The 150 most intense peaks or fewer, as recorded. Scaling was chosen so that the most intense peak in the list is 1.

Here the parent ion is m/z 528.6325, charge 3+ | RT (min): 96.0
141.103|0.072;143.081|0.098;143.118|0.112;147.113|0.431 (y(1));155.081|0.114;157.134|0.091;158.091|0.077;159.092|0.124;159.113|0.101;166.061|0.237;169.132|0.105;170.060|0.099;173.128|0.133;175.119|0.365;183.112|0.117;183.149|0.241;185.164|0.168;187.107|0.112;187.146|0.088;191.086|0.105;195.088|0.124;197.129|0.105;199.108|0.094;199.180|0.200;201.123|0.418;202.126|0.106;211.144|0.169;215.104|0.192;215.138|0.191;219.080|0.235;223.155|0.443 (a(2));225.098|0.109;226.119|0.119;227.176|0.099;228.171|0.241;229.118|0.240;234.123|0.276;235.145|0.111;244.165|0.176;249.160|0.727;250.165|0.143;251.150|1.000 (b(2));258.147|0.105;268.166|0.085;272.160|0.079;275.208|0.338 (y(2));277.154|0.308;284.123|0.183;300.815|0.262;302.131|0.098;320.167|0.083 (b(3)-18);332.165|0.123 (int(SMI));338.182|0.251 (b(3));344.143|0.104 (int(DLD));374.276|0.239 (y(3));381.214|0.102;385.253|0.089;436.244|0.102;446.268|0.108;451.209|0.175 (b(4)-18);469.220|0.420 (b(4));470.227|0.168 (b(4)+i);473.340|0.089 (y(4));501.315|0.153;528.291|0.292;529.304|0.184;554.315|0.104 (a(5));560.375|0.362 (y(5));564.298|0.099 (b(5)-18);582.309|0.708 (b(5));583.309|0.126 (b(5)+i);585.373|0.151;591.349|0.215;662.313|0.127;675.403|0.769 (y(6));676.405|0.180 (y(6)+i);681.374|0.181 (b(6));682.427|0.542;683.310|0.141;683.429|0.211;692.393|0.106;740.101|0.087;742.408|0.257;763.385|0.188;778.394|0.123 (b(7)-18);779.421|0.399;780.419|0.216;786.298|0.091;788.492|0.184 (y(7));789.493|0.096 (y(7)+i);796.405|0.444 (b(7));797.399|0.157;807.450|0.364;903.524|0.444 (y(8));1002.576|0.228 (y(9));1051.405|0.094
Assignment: LHSMIVDLDSVVKK (prob. 99%)
Calculated mass: 1582.8753 Da; Intensity explained: 39%; Backbone bonds with an ion: 12 of 13; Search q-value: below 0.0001

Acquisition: The sample under study is from Rattus norvegicus. Recorded for this sample: strain: Sprague-Dawley; material: liver; treatment: disulfiram; dose: 100 mg/kg body weight; medium: standard diet; time: 12 weeks. Proteins were cut into peptides with trypsin. Instrument and fragmentation method: Q Exactive, HCD.